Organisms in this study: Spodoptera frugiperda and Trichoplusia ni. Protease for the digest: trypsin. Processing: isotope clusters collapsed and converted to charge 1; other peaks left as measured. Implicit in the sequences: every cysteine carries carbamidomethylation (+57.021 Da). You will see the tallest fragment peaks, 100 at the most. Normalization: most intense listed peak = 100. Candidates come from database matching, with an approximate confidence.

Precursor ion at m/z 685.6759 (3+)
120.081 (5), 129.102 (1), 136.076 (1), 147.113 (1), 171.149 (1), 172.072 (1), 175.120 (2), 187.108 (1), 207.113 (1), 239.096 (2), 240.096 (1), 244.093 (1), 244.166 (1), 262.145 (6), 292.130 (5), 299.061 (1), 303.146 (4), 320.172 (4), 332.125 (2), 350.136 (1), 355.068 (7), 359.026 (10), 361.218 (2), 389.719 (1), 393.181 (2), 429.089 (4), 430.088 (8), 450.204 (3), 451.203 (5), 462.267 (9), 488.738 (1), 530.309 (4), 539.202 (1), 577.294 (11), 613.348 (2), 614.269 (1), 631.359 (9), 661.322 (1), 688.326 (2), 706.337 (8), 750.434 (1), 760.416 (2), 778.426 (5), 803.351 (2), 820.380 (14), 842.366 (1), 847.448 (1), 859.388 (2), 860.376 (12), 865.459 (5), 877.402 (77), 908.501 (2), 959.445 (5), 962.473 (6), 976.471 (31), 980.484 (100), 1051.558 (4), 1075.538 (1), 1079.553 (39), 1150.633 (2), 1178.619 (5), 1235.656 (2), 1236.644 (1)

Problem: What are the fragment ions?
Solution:
- b8, 980.484
- y8, 877.402
- b9, 1079.553
- y9, 976.471
- y7, 820.380
- y8-NH3, 860.376
- y5, 577.294
- b5, 631.359
- y4, 462.267
- y6, 706.337
- b8-H2O, 962.473
- y9-NH3, 959.445
- b10, 1178.619
- imm. F, 120.081
- b6, 778.426
- b7, 865.459
- b4, 530.309
- a9, 1051.558
- b2, 320.172
- b2-NH3, 303.146
- y7-NH3, 803.351
- y1, 175.120
- b5-H2O, 613.348
- y3, 361.218
- a10, 1150.633
- b6-H2O, 760.416
- y8-H2O, 859.388
- int FSD-H2O, 332.125
- y6-H2O, 688.326
- int PITFSD, 661.322
- y10, 1075.538
- int FSD, 350.136
- int VS, 187.108
- b6²⁺, 389.719
- imm. Y, 136.076
- y9²⁺, 488.738
- b7-H2O, 847.448
- int GN, 172.072
- a6, 750.434
- int NE, 244.093

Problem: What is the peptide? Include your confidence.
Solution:
- YRPITFSDVVGNEDTVSR: 99%

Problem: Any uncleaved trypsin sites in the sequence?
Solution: Zero missed sites.